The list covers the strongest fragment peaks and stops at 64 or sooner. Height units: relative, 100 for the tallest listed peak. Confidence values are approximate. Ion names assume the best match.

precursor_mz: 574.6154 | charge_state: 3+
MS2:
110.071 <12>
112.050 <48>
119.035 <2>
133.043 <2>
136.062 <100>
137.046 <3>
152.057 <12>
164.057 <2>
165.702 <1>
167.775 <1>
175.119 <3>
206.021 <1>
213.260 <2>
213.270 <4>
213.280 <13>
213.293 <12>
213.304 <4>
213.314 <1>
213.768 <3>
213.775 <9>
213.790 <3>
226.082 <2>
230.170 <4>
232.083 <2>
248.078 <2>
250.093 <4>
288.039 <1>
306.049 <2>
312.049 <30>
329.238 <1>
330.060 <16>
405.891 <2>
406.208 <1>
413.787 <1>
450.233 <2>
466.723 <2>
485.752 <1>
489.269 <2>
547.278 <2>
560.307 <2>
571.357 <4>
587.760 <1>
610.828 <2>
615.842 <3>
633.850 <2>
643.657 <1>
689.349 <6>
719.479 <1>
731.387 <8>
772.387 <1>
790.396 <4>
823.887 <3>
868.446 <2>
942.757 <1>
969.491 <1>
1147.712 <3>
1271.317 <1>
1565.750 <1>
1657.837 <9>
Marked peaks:
y1 +R 175.119
y7^2+ 466.723
b1 +[+229.1629]-V 329.238
b2 +C[+57.0215] 489.269
b3 +A 560.307
b4 +E 689.349
b5 +T 790.396
b8^2+ +HC[+57.0215]S 587.760
y5-64 571.357
y6-64 731.387
y7-64 868.446
y8-64 969.491
b5-18 772.387
immonium H 110.071
immonium C(cam) 133.043
whole tag 230.170
Plausible peptides:
* [+229.1629]-VC[+57.0215]AETHC[+57.0215]SM[+15.9949]LLR	probable, 90%
PTMs: a TMT 6/10/11-plex tag on the N-terminus, carbamidomethylation on C2, carbamidomethylation on C7 and oxidation on M9 | Formula: C67[13C]4H121N20[15N]O22S3 | Theoretical neutral mass: 1720.8262 Da | Error: -1.0 ppm | Share of listed intensity explained: 15% | Cleavages seen: 7 of 11 | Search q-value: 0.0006 | Source protein: Mucin-6 (MUC6, Q6W4X9) | Residues: 586-597

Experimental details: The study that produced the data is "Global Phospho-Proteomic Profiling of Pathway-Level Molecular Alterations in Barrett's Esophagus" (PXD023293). Species: Homo sapiens. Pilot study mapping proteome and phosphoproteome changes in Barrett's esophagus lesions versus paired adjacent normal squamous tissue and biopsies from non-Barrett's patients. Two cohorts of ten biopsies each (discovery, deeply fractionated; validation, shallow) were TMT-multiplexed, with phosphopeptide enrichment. Experimental condition: material: esophageal biopsy; multiplexed: Barrett's esophagus, paired adjacent normal and non-Barrett's control biopsies. The protein sample was treated with trypsin for digestion. Acquisition was done on Q Exactive HF-X. Processing: isotope clusters collapsed and converted to charge 1; other peaks left as measured.